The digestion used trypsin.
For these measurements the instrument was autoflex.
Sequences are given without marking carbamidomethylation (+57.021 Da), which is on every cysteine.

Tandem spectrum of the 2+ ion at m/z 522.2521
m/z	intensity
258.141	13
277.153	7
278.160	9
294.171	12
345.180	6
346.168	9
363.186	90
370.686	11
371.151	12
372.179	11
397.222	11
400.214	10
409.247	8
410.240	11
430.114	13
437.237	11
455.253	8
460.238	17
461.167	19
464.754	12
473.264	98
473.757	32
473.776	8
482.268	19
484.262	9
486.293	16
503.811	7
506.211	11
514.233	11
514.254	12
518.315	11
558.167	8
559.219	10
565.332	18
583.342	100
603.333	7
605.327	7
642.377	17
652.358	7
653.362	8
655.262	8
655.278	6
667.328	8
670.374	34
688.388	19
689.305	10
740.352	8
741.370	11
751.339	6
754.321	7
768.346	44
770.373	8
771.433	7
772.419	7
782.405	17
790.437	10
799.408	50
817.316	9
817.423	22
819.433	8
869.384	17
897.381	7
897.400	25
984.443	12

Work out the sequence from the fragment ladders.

At charge 2+, a precursor m/z of 522.2521 gives a neutral mass of 1042.490 Da.

b ions, from the N-terminus, starting at a proton (1.007):
b2 294.171: +293.164 = maybe H + R; order not shown
b3 461.167: +166.996 = S(+79.97)
b5 655.278: +194.111 = perhaps P + P
b6 768.346: +113.068 = L/I
b7 897.400: +129.054 = E
MH+ less water exceeds the last b ion by 128.09, corresponding to K

So far the sequence reads [gap 293.164]S(ph)[gap 194.111]LEK, with masses in place of the unread parts. L stands for leucine or isoleucine, which have the same mass.

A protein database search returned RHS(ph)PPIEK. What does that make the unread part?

Gap 293.164 -> RH (293.160)
Gap 194.111 -> PP (194.106)
Whole peptide: calculated 1042.496 Da, measured 1042.490.

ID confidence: secure
Peak identities: 258.14 = y2-H2O, 294.17 = b2, 363.19 = b3-H3PO4, 400.21 = b7-H3PO4^2+, 437.24 = PPIE internal, 460.24 = b4-H3PO4, 461.17 = b3, 473.26 = parent-H3PO4^2+, 486.29 = y4, 565.33 = y5-H2O, 583.34 = y5, 652.36 = y6-H3PO4, 655.28 = b5, 670.37 = b6-H3PO4, 751.34 = b6-NH3, 768.35 = b6, 799.41 = b7-H3PO4, 869.38 = y7-H2O, 897.40 = b7